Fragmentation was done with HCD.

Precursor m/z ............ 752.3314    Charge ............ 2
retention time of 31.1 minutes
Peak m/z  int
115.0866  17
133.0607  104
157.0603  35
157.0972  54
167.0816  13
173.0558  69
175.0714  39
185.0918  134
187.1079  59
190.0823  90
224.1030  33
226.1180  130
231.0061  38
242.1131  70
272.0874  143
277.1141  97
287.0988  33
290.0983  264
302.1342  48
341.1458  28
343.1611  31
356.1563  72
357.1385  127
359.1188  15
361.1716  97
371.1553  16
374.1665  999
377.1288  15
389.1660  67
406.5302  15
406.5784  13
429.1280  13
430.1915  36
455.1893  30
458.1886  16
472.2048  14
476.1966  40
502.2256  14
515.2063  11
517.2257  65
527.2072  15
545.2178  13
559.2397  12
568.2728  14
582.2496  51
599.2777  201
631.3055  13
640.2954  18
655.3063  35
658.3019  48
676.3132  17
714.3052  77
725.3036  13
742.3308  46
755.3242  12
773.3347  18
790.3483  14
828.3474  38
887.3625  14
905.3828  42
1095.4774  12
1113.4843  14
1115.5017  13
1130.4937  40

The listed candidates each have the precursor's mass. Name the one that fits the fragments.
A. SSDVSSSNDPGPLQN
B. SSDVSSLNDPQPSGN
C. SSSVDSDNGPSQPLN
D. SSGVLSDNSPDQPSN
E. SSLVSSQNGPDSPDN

It is B, SSDVSSLNDPQPSGN.

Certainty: 99%
Identified fragments: 133.0607 [y1] | 157.0603 [b2-H2O] | 157.0972 [internal PS-CO] | 167.0816 [internal PS-H2O] | 173.0558 [y2-NH3] | 175.0714 [b2] | 185.0918 [internal PS] | 187.1079 [internal VS] | 190.0823 [y2] | 224.1030 [internal PSG-H2O] | 226.1180 [internal PQ] | 242.1131 [internal PSG] | 272.0874 [b3-H2O] | 277.1141 [y3] | 290.0983 [b3] | 302.1342 [internal SDV] | 341.1458 [internal DPQ] | 343.1611 [internal LND] | 356.1563 [y4-H2O] | 357.1385 [y4-NH3] | 361.1716 [a4] | 371.1553 [b4-H2O] | 374.1665 [y4] | 389.1660 [b4] | 430.1915 [internal SLND] | 455.1893 [internal NDPQ] | 458.1886 [b5-H2O] | 476.1966 [b5] | 502.2256 [y5] | 545.2178 [b6-H2O] | 582.2496 [y6-NH3] | 599.2777 [y6] | 658.3019 [b7-H2O] | 676.3132 [b7] | 714.3052 [y7] | 773.3347 [b8-NH3] | 828.3474 [y8] | 905.3828 [b9] | 1115.5017 [y11] | 1130.4937 [b11]